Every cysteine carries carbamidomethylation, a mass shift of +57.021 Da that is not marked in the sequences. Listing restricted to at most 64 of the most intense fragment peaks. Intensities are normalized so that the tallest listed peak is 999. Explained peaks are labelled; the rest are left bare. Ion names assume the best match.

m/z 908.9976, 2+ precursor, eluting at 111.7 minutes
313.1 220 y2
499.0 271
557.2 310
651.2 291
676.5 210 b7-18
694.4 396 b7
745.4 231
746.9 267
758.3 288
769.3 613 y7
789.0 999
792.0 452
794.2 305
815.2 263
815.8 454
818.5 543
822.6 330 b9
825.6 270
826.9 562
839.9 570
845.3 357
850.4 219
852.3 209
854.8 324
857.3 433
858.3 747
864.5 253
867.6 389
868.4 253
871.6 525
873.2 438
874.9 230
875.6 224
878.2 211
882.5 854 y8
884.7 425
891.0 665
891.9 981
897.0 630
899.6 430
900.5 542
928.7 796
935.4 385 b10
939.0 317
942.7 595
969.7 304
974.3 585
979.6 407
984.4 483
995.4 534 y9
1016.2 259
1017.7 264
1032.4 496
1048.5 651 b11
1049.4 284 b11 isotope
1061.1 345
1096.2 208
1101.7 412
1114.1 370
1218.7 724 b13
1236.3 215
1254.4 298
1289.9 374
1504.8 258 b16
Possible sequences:
  PATPTIIGALLGLGTQMY (good, 90%)
Elemental formula: C83H137N19O24S; Theoretical neutral mass: 1815.9805 Da; Error: +0.1 ppm; Intensity explained: 20%; Bond coverage: 6 of 17; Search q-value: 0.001; Observed mass: 1815.981 Da; Specificity: one end was not made by the enzyme; Stretches of unproven order: P1-I7, G8-A9, G12-L13, G14-Q16, M17-Y18

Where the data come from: Digest: trypsin. MS2 fragmentation method: CID. Fragment m/z values are accurate only to about 0.5.